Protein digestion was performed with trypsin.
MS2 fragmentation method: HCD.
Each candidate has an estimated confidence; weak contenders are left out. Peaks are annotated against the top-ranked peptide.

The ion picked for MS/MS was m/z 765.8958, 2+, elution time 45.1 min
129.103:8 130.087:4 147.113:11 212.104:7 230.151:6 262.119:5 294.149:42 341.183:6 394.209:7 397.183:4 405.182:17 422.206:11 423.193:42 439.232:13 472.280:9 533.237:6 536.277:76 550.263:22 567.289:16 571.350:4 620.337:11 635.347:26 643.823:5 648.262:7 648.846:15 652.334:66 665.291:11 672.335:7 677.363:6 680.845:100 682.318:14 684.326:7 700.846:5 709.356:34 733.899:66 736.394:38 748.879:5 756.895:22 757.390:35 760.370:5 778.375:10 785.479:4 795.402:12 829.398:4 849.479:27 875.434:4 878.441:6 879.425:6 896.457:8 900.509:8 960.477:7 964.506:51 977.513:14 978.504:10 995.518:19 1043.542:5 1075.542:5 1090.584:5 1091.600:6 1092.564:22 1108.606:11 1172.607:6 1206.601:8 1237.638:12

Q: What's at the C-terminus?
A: That is lysine (K).

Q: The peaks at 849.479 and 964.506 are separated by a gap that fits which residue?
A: Difference 115.027, in line with aspartate (D) (residue mass 115.027).

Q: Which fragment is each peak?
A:
* 129.10 = y1-H2O
* 130.09 = y1-NH3
* 147.11 = y1
* 212.10 = internal-PN
* 230.15 = y2-CH4SO
* 294.15 = y2
* 397.18 = internal-GPNQ
* 405.18 = y3-H2O
* 422.21 = b5-NH3
* 423.19 = y3
* 439.23 = b5
* 472.28 = y4-CH4SO
* 536.28 = y4
* 550.26 = b6-NH3
* 567.29 = b6
* 571.35 = y5-CH4SO
* 620.34 = y11-CH4SO++
* 635.35 = y5
* 643.82 = y11-NH3++
* 648.85 = y12-CH4SO++
* 652.33 = y11++
* 665.29 = b7-NH3
* 672.34 = y12-NH3++
* 680.85 = y12++
* 682.32 = b7
* 700.85 = y13-NH3++
* 709.36 = y13++
* 733.90 = prec-CH4SO++
* 736.39 = y6
* 756.90 = prec-H2O++
* 757.39 = prec-NH3++
* 778.38 = b8-NH3
* 785.48 = y7-CH4SO
* 795.40 = b8
* 849.48 = y7
* 878.44 = b9-H2O
* 879.43 = b9-NH3
* 896.46 = b9
* 900.51 = y8-CH4SO
* 964.51 = y8
* 977.51 = b10-H2O
* 995.52 = b10
* 1075.54 = y9-NH3
* 1090.58 = b11-H2O
* 1092.56 = y9
* 1108.61 = b11
* 1206.60 = y10
* 1237.64 = b12

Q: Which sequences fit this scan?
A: LGGPNQDLTVLEM[Oxidation]K, 99%